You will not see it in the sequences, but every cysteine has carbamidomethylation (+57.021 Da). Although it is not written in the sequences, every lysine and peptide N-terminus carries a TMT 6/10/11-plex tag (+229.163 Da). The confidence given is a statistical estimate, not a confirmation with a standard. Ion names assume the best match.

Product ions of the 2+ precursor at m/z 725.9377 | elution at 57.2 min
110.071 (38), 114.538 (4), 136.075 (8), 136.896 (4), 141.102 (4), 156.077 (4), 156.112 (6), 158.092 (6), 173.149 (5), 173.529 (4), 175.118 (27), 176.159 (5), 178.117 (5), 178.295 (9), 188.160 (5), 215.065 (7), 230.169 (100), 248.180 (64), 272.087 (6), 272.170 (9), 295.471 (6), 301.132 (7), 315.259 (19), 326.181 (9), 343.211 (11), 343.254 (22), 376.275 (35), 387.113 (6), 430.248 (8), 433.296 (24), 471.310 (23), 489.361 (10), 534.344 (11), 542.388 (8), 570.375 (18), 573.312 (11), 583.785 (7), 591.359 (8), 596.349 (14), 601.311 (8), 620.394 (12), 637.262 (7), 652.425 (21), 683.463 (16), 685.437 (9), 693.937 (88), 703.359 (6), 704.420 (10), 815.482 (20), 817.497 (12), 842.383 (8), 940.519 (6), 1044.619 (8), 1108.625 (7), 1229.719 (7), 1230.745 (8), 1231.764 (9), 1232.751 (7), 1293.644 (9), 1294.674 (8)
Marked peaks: 376.275 y1 +K; 433.296 y2 +G; 534.344 y3 +T; 1108.625 y8; 343.254 b1 +I; 471.310 b2 +Q; 570.375 b3 +V; 683.463 b4 +L; 817.497 y6-CH4SO; 1044.619 y8-CH4SO; 315.259 a1; 542.388 a3; 693.937 parent-CH4SO^2; 230.169 cleaved tag
Putative peptide: IQVLSM(ox)TGK
Confidence: very strong
Runners-up: n/a
Molecular formula: C58[13C]8H117N13[15N]2O18S
Monoisotopic mass: 1449.8631 Da
Explained intensity: 45%
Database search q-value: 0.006
Protein match: Mitochondrial ornithine transporter 1 (Slc25a15, Q9WVD5)
Taxon: Mus musculus
Neutral mass: 1449.861 Da

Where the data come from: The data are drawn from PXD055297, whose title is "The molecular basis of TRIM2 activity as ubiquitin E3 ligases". Organisms in this study: Homo sapiens and Mus musculus. Recorded for this sample: method: TMT isobaric labelling, high pH reversed-phase fractionation, nanoLC-MS/MS DDA; fraction: fraction 7. Digestion of the proteins employed trypsin. The fragmentation method was HCD.